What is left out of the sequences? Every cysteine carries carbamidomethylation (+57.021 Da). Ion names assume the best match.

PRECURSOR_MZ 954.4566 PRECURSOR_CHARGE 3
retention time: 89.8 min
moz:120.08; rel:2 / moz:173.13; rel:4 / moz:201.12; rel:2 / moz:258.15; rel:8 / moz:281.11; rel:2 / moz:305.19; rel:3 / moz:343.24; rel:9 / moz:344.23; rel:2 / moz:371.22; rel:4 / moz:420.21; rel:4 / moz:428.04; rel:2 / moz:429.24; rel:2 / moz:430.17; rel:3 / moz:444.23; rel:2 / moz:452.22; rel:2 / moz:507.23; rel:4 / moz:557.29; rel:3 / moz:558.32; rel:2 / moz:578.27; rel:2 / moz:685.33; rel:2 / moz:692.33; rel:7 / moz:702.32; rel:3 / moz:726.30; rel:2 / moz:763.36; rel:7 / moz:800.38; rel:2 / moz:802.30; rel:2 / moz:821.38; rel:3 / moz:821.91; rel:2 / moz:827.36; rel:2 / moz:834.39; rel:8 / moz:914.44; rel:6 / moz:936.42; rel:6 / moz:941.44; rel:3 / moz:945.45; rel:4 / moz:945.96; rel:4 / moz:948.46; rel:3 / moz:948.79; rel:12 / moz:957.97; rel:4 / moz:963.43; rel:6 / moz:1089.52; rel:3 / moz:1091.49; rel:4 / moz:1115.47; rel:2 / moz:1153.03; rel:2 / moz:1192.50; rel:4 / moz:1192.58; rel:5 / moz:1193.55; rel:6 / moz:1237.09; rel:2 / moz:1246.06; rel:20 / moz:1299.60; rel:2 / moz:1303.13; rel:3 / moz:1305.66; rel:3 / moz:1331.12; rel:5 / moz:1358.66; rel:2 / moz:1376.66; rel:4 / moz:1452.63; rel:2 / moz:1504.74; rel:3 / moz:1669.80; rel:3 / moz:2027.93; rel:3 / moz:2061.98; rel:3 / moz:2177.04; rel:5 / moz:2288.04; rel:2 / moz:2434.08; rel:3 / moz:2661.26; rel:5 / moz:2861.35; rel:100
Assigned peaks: imm(F) (120.08), a2 (173.13), b2 (201.12), b3 (258.15), a4 (343.24), b4 (371.22), y4 (420.21), internal-SVHQ (452.22), b6 (557.29), y6 (578.27), y7 (692.33), y8 (763.36), b8 (800.38), y16++ (821.38), y9 (834.39), y18++ (914.44), b18-NH3++ (941.44), precursor-H2O+++ (948.46), precursor-NH3+++ (948.79), y19++ (957.97), y10 (963.43), y11 (1091.49), y22++ (1153.03), y24++ (1246.06), y26++ (1331.12), y14-H2O (1358.66), y14 (1376.66), y15 (1504.74), b16 (1669.80), b19 (2027.93), y20 (2061.98), y21 (2177.04), y22-NH3 (2288.04), y23 (2434.08), y26 (2661.26), precursor (2861.35)
Candidate peptides: {"SLGLGEQDFSSVHQALTQEAANASDSAK": "almost certain"}
PTMs: none | Precursor mass error: +0.2 ppm | Intensity explained: 77% | Bonds covered: 20 of 27 | Observed mass: 2860.348 Da

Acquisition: Experimental condition: organism: Physcomitrella patens. Digestion protease: trypsin. These spectra were measured on TripleTOF 5600.